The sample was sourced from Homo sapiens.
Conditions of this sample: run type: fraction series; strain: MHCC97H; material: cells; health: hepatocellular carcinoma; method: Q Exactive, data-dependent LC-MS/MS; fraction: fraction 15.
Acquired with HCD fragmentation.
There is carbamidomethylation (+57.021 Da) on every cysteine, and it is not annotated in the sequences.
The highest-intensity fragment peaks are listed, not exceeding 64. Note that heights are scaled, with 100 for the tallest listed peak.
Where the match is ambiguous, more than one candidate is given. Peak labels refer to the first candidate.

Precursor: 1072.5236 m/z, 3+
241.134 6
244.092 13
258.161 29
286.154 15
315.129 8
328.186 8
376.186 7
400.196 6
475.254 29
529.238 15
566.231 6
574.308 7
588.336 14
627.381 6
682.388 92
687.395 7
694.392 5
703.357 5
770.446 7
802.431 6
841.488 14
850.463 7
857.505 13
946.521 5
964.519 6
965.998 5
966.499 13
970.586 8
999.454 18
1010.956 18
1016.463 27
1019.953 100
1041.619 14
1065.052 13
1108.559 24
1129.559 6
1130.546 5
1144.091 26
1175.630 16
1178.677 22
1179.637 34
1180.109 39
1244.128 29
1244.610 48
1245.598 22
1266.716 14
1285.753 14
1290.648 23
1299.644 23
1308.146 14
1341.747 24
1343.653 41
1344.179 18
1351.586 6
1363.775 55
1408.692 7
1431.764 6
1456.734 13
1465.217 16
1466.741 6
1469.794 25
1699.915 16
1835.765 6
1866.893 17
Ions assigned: 574.308: y(4), 687.395: y(5), 857.505: y(7), 970.586: y(8), 1041.619: y(9), 1178.677: y(10), 1341.747: y(11), 1469.794: y(12), 1699.915: y(14), 850.463: y(14)++, 1065.052: y(18)++, 1108.559: y(19)++, 1144.091: y(20)++, 1244.128: y(22)++, 1308.146: y(23)++, 1343.653: y(24)++, 1465.217: y(26)++, 286.154: b(2), 400.196: b(3), 529.238: b(4), 999.454: b(9), 1299.644: y(23)-NH3++, 258.161: a(2), 315.129: NEA internal
Peptide call: WVNEAQEAASSDNIMVQYHALGLLYHVR as its M+1 isotope
Confidence: 45%
Could also be: WVNEAQ[Deamidated]EAASSDNIMVQYHALGLLYHVR, 35%; WVNEAQEAASSDN[Deamidated]IMVQYHALGLLYHVR, 10%
Protein match: Coatomer subunit gamma-1 (COPG1, Q9Y678)
Protein positions: 177-204
Measured neutral mass: 3214.549 Da (M+1 peak)